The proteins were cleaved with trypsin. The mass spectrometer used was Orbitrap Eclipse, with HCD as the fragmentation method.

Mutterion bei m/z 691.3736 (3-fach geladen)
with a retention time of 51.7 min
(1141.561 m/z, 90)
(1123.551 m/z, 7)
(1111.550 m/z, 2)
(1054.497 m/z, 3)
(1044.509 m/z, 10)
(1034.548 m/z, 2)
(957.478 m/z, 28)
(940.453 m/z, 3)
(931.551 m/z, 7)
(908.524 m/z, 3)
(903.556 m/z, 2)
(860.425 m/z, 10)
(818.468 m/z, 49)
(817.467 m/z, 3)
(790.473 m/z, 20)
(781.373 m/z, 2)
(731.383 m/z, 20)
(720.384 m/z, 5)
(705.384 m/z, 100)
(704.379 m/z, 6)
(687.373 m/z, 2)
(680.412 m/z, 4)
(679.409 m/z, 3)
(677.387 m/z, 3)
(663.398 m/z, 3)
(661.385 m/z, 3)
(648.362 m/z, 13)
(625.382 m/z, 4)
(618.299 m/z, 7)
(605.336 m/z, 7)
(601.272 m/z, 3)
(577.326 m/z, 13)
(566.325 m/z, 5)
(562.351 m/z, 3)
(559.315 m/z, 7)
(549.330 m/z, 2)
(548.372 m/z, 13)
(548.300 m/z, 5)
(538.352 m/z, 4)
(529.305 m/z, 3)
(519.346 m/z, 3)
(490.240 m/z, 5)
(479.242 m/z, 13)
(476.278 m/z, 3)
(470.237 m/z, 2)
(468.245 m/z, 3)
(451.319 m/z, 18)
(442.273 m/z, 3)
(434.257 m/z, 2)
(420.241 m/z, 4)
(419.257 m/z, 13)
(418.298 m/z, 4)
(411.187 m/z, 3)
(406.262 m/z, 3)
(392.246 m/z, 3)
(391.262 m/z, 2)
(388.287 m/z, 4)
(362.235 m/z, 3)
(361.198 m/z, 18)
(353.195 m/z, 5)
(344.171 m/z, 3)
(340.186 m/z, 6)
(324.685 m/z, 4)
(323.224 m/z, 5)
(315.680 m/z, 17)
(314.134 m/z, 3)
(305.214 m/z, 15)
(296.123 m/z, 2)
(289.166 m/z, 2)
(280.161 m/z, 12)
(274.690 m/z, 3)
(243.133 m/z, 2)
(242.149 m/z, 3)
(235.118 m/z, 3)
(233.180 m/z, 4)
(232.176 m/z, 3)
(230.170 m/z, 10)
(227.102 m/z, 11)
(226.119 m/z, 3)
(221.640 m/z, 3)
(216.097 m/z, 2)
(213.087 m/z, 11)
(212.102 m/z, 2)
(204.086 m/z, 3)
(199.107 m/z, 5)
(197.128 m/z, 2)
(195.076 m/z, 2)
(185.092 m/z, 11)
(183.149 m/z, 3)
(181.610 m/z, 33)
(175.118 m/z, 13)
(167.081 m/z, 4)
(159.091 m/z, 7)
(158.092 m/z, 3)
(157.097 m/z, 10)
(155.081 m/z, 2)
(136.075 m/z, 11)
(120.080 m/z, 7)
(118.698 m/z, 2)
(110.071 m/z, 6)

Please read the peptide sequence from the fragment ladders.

The precursor appears at m/z 691.3736 with charge 3+; its neutral mass is 2071.099 Da.

For the y series, read from the C-terminus and start from water plus a proton (19.018):
y1 175.118: +156.100 = R
y2 361.198: +186.080 = W
y3 490.240: +129.042 = E
y4 618.299: +128.059 = Q
y5 731.383: +113.084 = L/I
y6 860.425: +129.042 = E
y7 957.478: +97.053 = P
y8 1044.509: +87.031 = S
y9 1141.561: +97.052 = P
Last y ion to whole peptide (MH+): 930.55 = an unresolved gap

b-ion series, N-terminus onward, starting at 1.007 (a proton):
b1 419.257: +418.250 = N with the terminal +304.21
b2 476.278: +57.021 = G
b3 577.326: +101.048 = T
b4 648.362: +71.036 = A
b5 705.384: +57.022 = G
b6 818.468: +113.084 = L/I
b7 931.551: +113.083 = L/I

Record: peptide [TMTpro]-NGTAGLIPSPELQEWR, matched; mass 2071.102 Da, calculated. Caveat: nothing in these steps tells L from I.

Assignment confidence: high, 99%
Ions assigned: 157.097 -> internal PS-CO; 158.092 -> y1-NH3; 159.091 -> imm(W); 167.081 -> internal PS-H2O; 175.118 -> y1; 185.092 -> internal PS; 199.107 -> internal PE-CO; 227.102 -> internal PE; 242.149 -> internal LQ; 243.133 -> internal EL; 296.123 -> internal SPE-H2O; 305.214 -> intact tag; 314.134 -> internal SPE; 340.186 -> internal PEL; 344.171 -> y2-NH3; 361.198 -> y2; 391.262 -> a1; 411.187 -> internal PSPE; 419.257 -> b1; 468.245 -> internal PELQ; 470.237 -> y7-H2O++; 476.278 -> b2; 479.242 -> y7++; 490.240 -> y3; 549.330 -> a3; 559.315 -> b3-H2O; 577.326 -> b3; 601.272 -> y4-NH3; 618.299 -> y4; 648.362 -> b4; 677.387 -> a5; 687.373 -> b5-H2O; 705.384 -> b5; 731.383 -> y5; 790.473 -> a6; 818.468 -> b6; 860.425 -> y6; 903.556 -> a7; 931.551 -> b7; 940.453 -> y7-NH3; 957.478 -> y7; 1044.509 -> y8; 1123.551 -> y9-H2O; 1141.561 -> y9